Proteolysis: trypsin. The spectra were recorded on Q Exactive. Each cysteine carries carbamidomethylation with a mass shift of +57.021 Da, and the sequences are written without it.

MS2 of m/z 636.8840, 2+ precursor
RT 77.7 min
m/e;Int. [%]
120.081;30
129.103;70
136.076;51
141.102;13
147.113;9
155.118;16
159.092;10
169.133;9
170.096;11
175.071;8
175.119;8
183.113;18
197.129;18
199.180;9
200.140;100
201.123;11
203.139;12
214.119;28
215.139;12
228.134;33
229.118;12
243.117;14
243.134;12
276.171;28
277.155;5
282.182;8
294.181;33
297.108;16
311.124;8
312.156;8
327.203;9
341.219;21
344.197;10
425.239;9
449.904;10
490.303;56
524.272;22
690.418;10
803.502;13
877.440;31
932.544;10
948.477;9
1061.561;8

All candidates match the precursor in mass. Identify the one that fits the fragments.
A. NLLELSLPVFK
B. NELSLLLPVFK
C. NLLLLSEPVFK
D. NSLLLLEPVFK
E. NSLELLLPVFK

A, NLLELSLPVFK.

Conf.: confident, 99%
Peak labels: a2 200.140, y1-H2O 129.103, y4 490.303, b2 228.134, y2 294.181, immonium F 120.081, y2-H2O 276.171, b3 341.219, y7 803.502, y8 932.544, y6 690.418, int(PVF) 344.197, y1 147.113, y2-NH3 277.155
Likely interfering peptide: VNLAPFSEELR, charge 2, m/z 637.84; its peaks: y1 175.119, b2 214.119, b3 327.203, y7 877.440, y8 948.477, y9 1061.561